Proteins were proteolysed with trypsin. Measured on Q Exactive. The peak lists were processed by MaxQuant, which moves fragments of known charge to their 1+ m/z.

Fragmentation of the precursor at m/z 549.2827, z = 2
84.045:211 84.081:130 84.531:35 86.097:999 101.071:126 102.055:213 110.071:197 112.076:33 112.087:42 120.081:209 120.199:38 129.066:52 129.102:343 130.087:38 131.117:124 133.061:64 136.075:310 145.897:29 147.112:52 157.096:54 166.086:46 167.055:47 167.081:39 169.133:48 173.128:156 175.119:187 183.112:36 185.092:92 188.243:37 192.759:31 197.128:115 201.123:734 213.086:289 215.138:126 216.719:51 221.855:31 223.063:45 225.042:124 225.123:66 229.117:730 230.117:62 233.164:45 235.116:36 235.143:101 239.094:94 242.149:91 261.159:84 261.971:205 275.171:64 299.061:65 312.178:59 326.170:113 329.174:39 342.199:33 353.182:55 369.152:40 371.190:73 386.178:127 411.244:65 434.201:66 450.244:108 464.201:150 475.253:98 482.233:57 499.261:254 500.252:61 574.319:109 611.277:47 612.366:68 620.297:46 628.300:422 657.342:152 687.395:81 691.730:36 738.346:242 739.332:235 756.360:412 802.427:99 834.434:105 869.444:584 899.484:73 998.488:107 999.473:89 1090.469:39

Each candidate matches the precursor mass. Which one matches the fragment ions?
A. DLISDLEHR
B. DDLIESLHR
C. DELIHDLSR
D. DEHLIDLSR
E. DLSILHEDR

(A)
The counts of b and y ions that match are 7 for A, 2 for B, 1 for C, 1 for D and 3 for E.

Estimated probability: 95%
Peaks accounted for: E-H2O immonium at 84.045, L/I immonium at 86.097, E immonium at 102.055, H immonium at 110.071, R-NH3 immonium at 112.087, y(1) at 175.119, a(2) at 201.123, b(2) at 229.117, y(2) at 312.178, b(3) at 342.199, b(6) at 657.342, y(6)-H2O at 738.346, y(6)-NH3 at 739.332, y(6) at 756.360, y(7) at 869.444